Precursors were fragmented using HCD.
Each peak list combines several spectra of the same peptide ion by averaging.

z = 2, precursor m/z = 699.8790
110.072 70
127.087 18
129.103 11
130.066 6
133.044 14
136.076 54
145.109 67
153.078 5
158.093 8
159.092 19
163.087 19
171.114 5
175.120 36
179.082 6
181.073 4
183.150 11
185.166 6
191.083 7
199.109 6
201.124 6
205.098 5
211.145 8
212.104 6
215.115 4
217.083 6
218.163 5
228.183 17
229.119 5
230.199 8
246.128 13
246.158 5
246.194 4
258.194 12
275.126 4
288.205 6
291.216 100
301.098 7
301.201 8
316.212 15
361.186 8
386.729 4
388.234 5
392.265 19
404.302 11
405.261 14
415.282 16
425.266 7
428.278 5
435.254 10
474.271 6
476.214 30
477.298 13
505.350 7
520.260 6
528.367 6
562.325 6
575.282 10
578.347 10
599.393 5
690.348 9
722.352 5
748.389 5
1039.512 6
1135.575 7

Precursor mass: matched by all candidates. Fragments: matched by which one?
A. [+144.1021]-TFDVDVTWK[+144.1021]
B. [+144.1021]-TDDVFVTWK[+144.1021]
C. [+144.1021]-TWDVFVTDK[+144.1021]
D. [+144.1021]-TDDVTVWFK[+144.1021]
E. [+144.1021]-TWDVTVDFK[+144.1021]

B - [+144.1021]-TDDVFVTWK[+144.1021].

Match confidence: 0.99
Identified fragments:
y1: 291.216
y2: 477.298
y3: 578.347
b1: 246.158
b2: 361.186
b3: 476.214
b4: 575.282
b5: 722.352
a1: 218.163
imm W: 159.092
intact tag: 145.109